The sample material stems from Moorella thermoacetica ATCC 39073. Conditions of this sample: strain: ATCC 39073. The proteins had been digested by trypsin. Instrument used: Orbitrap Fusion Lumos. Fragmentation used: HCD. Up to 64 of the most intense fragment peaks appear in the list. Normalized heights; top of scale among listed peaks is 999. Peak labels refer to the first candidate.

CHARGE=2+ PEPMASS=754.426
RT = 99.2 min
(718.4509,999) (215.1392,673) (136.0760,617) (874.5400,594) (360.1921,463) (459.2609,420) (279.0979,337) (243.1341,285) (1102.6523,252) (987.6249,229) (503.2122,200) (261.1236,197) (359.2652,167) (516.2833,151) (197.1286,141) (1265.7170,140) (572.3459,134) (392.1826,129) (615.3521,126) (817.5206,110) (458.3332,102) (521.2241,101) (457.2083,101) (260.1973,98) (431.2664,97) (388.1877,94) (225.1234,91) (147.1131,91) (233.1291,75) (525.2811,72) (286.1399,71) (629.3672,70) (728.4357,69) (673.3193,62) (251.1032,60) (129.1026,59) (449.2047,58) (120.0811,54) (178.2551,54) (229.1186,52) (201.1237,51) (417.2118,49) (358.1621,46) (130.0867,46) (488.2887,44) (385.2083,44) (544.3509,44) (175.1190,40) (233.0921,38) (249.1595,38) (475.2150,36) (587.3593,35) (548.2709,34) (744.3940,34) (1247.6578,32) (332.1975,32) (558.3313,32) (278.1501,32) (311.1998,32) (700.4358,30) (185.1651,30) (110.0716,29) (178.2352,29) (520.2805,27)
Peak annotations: 129.1026 -> y1-H2O; 130.0867 -> y1-NH3; 136.0760 -> Imm-Y; 147.1131 -> y1; 197.1286 -> internal VP; 201.1237 -> internal DL-CO; 215.1392 -> a2; 225.1234 -> b2-H2O; 229.1186 -> internal DL; 233.1291 -> internal PY-CO; 243.1341 -> b2; 251.1032 -> internal YD-CO; 260.1973 -> y2; 261.1236 -> internal PY; 279.0979 -> internal YD; 286.1399 -> internal DLG; 359.2652 -> y3; 360.1921 -> internal VPY; 385.2083 -> internal DLGV; 388.1877 -> b3-H2O; 392.1826 -> internal LYD; 417.2118 -> internal GVPY; 449.2047 -> internal YDLG; 458.3332 -> y4; 459.2609 -> internal VPYV; 503.2122 -> b4-H2O; 521.2241 -> b4; 572.3459 -> internal PYVVI; 673.3193 -> b6-H2O; 718.4509 -> y6; 817.5206 -> y7; 874.5400 -> y8; 987.6249 -> y9; 1102.6523 -> y10; 1265.7170 -> y11
Best match: ELYDLGVPYVVIK
Confidence in the match: 99%
Mods: none | Calculated mass: 1506.8334 Da | Backbone bonds with an ion: 10 of 12 | Order not shown by the fragments: E1-L2, P8-Y9